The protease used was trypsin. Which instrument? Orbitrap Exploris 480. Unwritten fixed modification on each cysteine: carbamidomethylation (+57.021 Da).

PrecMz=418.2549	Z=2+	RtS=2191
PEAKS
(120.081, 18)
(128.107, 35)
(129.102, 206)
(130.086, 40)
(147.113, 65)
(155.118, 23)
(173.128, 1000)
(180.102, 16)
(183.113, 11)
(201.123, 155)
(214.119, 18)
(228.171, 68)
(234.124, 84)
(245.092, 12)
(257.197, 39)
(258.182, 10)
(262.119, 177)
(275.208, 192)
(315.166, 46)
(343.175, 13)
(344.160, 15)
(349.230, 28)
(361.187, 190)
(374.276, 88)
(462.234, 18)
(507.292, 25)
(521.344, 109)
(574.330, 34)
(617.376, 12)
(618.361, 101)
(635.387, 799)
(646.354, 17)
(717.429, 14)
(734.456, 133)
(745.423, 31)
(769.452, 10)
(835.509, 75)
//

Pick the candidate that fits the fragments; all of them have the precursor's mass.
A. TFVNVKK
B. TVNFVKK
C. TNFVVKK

The answer is TVNFVKK, option B.

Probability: 0.99
Explained peaks:
ion	m/z
y_1	147.113
y_2	275.208
y_3	374.276
y_4	521.344
y_5	635.387
y_6	734.456
b_2	201.123
b_3	315.166
b_4	462.234
y_1-H2O	129.102
y_1-NH3	130.086
y_2-H2O	257.197
y_2-NH3	258.182
y_5-NH3	618.361
y_6-NH3	717.429
b_2-H2O	183.113
a_2	173.128
VN internal	214.119
VK internal	228.171
NF-CO internal	234.124
NF internal	262.119
VNF internal	361.187
Imm-F	120.081